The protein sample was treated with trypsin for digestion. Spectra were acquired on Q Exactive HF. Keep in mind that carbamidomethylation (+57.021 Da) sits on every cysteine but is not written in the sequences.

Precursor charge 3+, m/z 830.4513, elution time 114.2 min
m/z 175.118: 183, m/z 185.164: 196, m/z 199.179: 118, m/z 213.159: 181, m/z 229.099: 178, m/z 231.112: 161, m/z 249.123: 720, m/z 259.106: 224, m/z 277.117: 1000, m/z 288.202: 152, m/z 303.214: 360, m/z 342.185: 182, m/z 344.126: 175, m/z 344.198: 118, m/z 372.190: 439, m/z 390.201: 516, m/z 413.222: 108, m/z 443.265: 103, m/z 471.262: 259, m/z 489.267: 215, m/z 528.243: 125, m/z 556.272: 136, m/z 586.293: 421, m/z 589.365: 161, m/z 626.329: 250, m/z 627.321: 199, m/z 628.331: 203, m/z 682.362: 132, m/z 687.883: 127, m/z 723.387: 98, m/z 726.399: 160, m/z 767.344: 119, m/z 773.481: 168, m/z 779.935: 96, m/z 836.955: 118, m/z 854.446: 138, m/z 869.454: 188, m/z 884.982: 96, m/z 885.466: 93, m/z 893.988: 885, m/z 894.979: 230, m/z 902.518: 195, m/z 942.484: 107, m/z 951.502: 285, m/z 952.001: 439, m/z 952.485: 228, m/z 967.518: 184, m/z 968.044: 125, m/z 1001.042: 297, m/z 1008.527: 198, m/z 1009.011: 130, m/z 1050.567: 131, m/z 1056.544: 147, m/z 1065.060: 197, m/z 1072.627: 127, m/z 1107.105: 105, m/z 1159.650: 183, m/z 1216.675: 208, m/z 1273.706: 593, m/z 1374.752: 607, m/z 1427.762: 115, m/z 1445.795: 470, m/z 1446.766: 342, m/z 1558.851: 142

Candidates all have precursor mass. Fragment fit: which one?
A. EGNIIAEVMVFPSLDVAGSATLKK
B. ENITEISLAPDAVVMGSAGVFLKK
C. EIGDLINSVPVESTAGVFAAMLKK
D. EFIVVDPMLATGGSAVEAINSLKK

Answer: D

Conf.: firm
Peak labels: [(185.164, "int(IV-CO)"), (213.159, "int(IV)"), (229.099, "int(PM)"), (249.123, "a(2)"), (259.106, "b(2)-H2O"), (277.117, "b(2)"), (342.185, "int(PML)"), (344.126, "int(DPM)"), (372.190, "b(3)-H2O"), (390.201, "b(3)"), (413.222, "int(PMLA)"), (471.262, "b(4)-H2O"), (489.267, "b(4)"), (589.365, "y(5)"), (687.883, "y(14)++"), (723.387, "y(15)++"), (773.481, "y(7)"), (779.935, "y(16)++"), (836.955, "y(17)-NH3++"), (884.982, "y(18)-H2O++"), (885.466, "y(18)-NH3++"), (893.988, "y(18)++"), (902.518, "y(8)"), (942.484, "y(19)-H2O++"), (951.502, "y(19)++"), (952.001, "y(19)++ 13C"), (1001.042, "y(20)++"), (1050.567, "y(21)++"), (1072.627, "y(10)"), (1107.105, "y(22)++"), (1159.650, "y(11)"), (1216.675, "y(12)"), (1273.706, "y(13)"), (1374.752, "y(14)"), (1427.762, "y(15)-H2O"), (1445.795, "y(15)"), (1558.851, "y(16)")]